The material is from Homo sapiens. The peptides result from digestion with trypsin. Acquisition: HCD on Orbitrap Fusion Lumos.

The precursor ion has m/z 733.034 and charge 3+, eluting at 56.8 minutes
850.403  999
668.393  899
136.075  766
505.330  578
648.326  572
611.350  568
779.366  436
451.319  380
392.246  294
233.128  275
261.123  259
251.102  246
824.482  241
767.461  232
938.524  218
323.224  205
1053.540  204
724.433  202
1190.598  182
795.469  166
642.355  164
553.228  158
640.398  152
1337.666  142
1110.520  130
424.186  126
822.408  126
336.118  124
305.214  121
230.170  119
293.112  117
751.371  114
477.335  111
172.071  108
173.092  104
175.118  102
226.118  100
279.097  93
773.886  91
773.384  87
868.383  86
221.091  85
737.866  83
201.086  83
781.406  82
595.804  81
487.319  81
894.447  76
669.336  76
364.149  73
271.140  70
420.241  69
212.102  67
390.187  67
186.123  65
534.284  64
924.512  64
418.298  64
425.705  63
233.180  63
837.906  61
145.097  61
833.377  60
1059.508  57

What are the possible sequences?
(+304.21)-DNNMAPYYEALC(+57.02)K(+304.21) [very strong, 99%]

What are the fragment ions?
451.319 [y1] | 611.350 [y2] | 724.433 [y3] | 795.469 [y4] | 924.512 [y5] | 420.241 [b1] | 534.284 [b2] | 648.326 [b3] | 779.366 [b4] | 850.403 [b5] | 1110.520 [b7] | 833.377 [b5-NH3] | 392.246 [a1] | 751.371 [a4] | 822.408 [a5] | 364.149 [internal YEA] | 424.186 [internal PYY] | 553.228 [internal PYYE] | 136.075 [imm Y] | 305.214 [intact tag]

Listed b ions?
b1, b2, b3, b4, b5 and b7.